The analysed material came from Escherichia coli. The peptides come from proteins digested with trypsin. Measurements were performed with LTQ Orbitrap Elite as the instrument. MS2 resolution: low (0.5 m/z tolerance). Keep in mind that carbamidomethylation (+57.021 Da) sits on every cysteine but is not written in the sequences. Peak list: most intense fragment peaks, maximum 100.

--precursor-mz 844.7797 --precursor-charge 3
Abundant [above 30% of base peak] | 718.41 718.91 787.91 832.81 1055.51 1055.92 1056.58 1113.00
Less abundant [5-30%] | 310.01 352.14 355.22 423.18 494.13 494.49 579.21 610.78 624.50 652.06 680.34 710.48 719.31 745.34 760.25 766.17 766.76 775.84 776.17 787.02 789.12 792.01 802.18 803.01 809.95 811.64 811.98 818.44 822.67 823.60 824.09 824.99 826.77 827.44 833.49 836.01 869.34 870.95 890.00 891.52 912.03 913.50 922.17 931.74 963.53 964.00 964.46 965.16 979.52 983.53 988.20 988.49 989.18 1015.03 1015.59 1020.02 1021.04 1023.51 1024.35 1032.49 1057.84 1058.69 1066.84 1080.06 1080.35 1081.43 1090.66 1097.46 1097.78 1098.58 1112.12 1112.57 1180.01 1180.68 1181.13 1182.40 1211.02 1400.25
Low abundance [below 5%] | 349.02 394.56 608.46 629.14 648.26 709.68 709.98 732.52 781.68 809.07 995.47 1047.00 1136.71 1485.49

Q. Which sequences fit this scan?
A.
1. TAHIALM[Oxidation]DIDPTRLEESHIVVR	confident

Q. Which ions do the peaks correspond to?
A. 310.01 is b3; 355.22 is y3-H2O; 423.18 is b4; 494.13 is b5; 648.26 is b12 2+; 710.48 is y6; 718.41 is y12 2+; 775.84 is y13 2+; 787.02 is b21 3+; 787.91 is y20 3+; 832.81 is y14 2+; 869.34 is b8; 890.00 is y15 2+; 912.03 is b16 2+; 963.53 is y16 2+; 1015.03 is b18-H2O 2+; 1020.02 is y17 2+; 1055.92 is y18 2+; 1097.46 is b10; 1112.57 is y19 2+; 1180.01 is b21 2+; 1180.68 is y20 2+

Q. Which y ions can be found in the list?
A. y6, y12, y13, y14, y15, y16, y17, y18, y19 and y20.

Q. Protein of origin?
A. Alpha-galactosidase (melA, P06720), residues 33 to 54.

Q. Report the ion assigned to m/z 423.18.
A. The peak at m/z 423.18 is b4: the first 4 residues (TAHI), charge 1+.

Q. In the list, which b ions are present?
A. b3, b4, b5, b8, b10, b12, b16 and b21.